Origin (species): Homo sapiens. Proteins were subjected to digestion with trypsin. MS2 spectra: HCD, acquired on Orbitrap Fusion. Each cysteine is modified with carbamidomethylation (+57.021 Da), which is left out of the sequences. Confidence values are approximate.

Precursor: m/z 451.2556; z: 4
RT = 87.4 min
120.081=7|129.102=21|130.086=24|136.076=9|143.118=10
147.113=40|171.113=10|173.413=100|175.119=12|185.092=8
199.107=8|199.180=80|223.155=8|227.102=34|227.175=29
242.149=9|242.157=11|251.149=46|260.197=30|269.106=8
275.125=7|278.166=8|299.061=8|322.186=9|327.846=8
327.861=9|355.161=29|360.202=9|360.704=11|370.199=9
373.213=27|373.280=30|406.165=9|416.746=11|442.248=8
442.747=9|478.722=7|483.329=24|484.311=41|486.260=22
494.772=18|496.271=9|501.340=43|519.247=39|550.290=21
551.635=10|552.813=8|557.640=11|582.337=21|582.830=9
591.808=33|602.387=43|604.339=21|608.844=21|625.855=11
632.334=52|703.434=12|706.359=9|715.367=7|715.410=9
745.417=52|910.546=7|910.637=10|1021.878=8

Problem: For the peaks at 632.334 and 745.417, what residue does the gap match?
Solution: With a residue mass of 113.084, leucine or isoleucine (L/I) matches the gap of 113.083.

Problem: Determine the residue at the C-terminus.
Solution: Lysine, i.e. K.

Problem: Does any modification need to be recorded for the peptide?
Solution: No modifications to list.

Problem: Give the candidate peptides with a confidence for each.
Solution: ILMHHIPEQTTQLLK
Conf.: high, 99%

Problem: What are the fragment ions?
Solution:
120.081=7 unassigned|129.102=21 y1-H2O|130.086=24 y1-NH3|136.076=9 unassigned|143.118=10 unassigned
147.113=40 y1|171.113=10 unassigned|173.413=100 unassigned|175.119=12 unassigned|185.092=8 unassigned
199.107=8 int PE-CO|199.180=80 a2|223.155=8 int HI-CO|227.102=34 int PE|227.175=29 b2
242.149=9 int QL|242.157=11 unassigned|251.149=46 int HI|260.197=30 y2|269.106=8 int MH
275.125=7 int HH|278.166=8 unassigned|299.061=8 unassigned|322.186=9 unassigned|327.846=8 unassigned
327.861=9 unassigned|355.161=29 int PEQ|360.202=9 unassigned|360.704=11 unassigned|370.199=9 unassigned
373.213=27 b6++|373.280=30 y3|406.165=9 int MHH|416.746=11 unassigned|442.248=8 unassigned
442.747=9 unassigned|478.722=7 unassigned|483.329=24 y4-H2O|484.311=41 y4-NH3|486.260=22 b8++
494.772=18 unassigned|496.271=9 unassigned|501.340=43 y4|519.247=39 int LMHH|550.290=21 b9++
551.635=10 unassigned|552.813=8 unassigned|557.640=11 unassigned|582.337=21 unassigned|582.830=9 unassigned
591.808=33 b10-H2O++|602.387=43 y5|604.339=21 a5|608.844=21 unassigned|625.855=11 unassigned
632.334=52 b5|703.434=12 y6|706.359=9 b12-H2O++|715.367=7 b12++|715.410=9 unassigned
745.417=52 b6|910.546=7 unassigned|910.637=10 unassigned|1021.878=8 unassigned

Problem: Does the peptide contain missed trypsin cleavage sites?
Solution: Zero.

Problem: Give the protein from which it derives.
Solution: Vacuolar protein sorting-associated protein 11 homolog (VPS11, Q9H270), residues 551 to 565.

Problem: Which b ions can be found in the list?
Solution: b2, b5, b6, b8, b9 and b12.